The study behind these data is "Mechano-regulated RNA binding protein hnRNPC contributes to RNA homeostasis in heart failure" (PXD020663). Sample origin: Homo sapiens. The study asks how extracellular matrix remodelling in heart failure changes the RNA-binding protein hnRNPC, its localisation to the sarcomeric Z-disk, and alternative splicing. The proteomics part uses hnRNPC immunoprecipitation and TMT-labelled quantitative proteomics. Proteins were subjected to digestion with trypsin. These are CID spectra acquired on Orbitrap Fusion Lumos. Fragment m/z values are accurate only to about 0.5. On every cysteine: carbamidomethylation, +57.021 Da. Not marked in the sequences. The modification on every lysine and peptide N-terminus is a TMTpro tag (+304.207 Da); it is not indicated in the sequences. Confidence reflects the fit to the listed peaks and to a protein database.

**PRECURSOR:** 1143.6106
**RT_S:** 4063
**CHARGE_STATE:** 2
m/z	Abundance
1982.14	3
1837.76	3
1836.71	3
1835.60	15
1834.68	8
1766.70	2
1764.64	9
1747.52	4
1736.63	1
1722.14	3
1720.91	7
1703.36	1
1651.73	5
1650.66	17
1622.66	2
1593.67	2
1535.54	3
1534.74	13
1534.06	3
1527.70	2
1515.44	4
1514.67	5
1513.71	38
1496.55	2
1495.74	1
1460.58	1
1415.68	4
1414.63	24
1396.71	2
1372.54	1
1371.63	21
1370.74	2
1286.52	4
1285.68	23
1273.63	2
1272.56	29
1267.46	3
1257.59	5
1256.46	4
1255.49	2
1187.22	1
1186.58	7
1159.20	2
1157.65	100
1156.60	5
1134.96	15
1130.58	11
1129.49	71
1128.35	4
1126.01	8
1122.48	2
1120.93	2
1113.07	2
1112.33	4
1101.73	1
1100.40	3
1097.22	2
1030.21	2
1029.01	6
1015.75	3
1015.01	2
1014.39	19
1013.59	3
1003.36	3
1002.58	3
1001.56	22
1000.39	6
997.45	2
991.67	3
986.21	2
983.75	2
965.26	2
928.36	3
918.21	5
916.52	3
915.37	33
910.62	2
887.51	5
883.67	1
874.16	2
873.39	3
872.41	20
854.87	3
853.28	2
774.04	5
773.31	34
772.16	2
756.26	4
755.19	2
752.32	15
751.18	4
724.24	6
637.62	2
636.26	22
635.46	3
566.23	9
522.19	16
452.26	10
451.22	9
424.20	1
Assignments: 424.20 a1, 451.22 y1, 452.26 b1, 522.19 y2, 566.23 b2, 636.26 y3, 724.24 a3, 752.32 b3, 756.26 y4-17, 773.31 y4, 872.41 y5, 873.39 y5 isotope, 887.51 a4, 915.37 b4, 916.52 b4 isotope, 997.45 b5-17, 1001.56 y6, 1002.58 y6 isotope, 1014.39 b5, 1129.49 b6, 1130.58 b6 isotope, 1157.65 y8, 1186.58 b7, 1255.49 y9-17, 1257.59 a8, 1267.46 b8-18, 1272.56 y9, 1273.63 y9 isotope, 1285.68 b8, 1286.52 b8 isotope, 1371.63 y10, 1372.54 y10 isotope, 1414.63 b9, 1415.68 b9 isotope, 1495.74 b10-18, 1496.55 b10-17, 1513.71 b10, 1514.67 b10 isotope, 1534.74 y11, 1650.66 b11, 1651.73 b11 isotope, 1720.91 y12, 1764.64 b12
Proposed peptide: FNWYVDGVEVHNAK (very strong)
PTMs: only the fixed ones; Calculated monoisotopic mass: 2285.2090 Da; Error: -1.0 ppm; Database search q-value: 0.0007; Observed mass: 2285.207 Da